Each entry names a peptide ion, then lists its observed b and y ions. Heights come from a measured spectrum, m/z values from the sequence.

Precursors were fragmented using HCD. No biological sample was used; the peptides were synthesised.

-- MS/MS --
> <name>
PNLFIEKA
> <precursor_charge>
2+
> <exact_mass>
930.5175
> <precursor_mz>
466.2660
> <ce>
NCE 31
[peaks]
- (834.4720 29) "y7"
- (720.4291 19) "y6"
- (714.3821 4) "b6"
- (607.3450 27) "y5"
- (585.3395 8) "b5"
- (472.2554 31) "b4"
- (460.2766 27) "y4"
- (347.1925 30) "y3"
- (325.1870 51) "b3"
- (218.1499 52) "y2"
- (212.1030 100) "b2"

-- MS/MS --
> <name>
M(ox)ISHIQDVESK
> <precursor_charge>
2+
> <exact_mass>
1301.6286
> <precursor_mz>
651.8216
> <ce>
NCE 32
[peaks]
- (1069.4983 16) "b9"
- (1042.5164 63) "y9"
- (940.4557 14) "b8"
- (841.3873 35) "b7"
- (818.4254 43) "y7"
- (726.3604 12) "b6"
- (705.3414 33) "y6"
- (598.3018 11) "b5"
- (577.2828 15) "y5"
- (521.7618 19) "y9++"
- (485.2177 15) "b4"
- (478.2458 20) "y8++"
- (462.2558 35) "y4"
- (421.1973 11) "b7++"
- (363.1874 13) "y3"
- (348.1588 15) "b3"
- (261.1267 16) "b2"
- (234.1448 100) "y2"
- (147.1128 59) "y1"

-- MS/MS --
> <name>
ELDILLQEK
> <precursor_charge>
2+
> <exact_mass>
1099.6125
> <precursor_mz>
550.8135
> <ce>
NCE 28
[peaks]
- (971.5771 2) "y8"
- (858.4931 62) "y7"
- (743.4662 22) "y6"
- (630.3821 100) "y5"
- (584.3290 3) "b5"
- (517.2980 59) "y4"
- (471.2449 5) "b4"
- (404.2140 19) "y3"
- (372.2367 3) "y6++"
- (358.1609 10) "b3"
- (276.1554 10) "y2"
- (243.1339 10) "b2"
- (147.1128 4) "y1"

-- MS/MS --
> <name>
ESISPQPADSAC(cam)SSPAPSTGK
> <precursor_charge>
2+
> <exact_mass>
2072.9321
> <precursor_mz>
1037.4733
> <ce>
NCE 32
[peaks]
- (1744.7806 2) "y18"
- (1657.7487 18) "y17"
- (1560.6959 2) "y16"
- (1432.6373 100) "y15"
- (1335.5845 7) "y14"
- (1264.5474 14) "y13"
- (1149.5205 23) "y12"
- (1062.4884 11) "y11"
- (991.4513 17) "y10"
- (925.4261 1) "b9"
- (872.8940 10) "y18++"
- (831.4207 15) "y9"
- (829.3779 27) "y17++"
- (810.3992 2) "b8"
- (780.8516 2) "y16++"
- (744.3887 16) "y8"
- (716.8223 39) "y15++"
- (657.3566 55) "y7"
- (642.3093 7) "b6"
- (560.3038 6) "y6"
- (514.2507 3) "b5"
- (489.2667 82) "y5"
- (417.1980 18) "b4"
- (392.2140 6) "y4"
- (330.1660 9) "b3"
- (305.1819 10) "y3"
- (217.0819 10) "b2"
- (204.1343 8) "y2"
- (147.1128 2) "y1"

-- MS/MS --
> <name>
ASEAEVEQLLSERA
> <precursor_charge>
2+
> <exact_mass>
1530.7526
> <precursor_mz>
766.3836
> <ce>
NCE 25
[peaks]
- (1244.6481 26) "y11"
- (1173.6110 32) "y10"
- (1070.5364 30) "b10"
- (1044.5684 73) "y9"
- (957.4524 18) "b9"
- (945.5000 87) "y8"
- (816.4574 36) "y7"
- (730.8650 17) "y13++"
- (721.8597 19) "b13++"
- (688.3988 25) "y6"
- (587.2672 18) "b6"
- (575.3148 38) "y5"
- (488.1987 28) "b5"
- (462.2307 100) "y4"
- (375.1987 18) "y3"
- (359.1561 15) "b4"
- (288.1190 18) "b3"
- (246.1561 16) "y2"
- (159.0764 12) "b2"

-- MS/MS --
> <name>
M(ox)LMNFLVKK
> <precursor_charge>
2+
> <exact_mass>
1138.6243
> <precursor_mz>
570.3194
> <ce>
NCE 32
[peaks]
- (992.5961 13) "y8"
- (879.5121 100) "y7"
- (865.4310 2) "b7"
- (748.4716 19) "y6"
- (653.2786 6) "b5"
- (634.4286 6) "y5"
- (496.8017 4) "y8++"
- (487.3603 5) "y4"
- (440.2597 7) "y7++"
- (392.1672 9) "b3"
- (374.2762 10) "y3"
- (275.2078 37) "y2"
- (261.1267 17) "b2"
- (147.1128 32) "y1"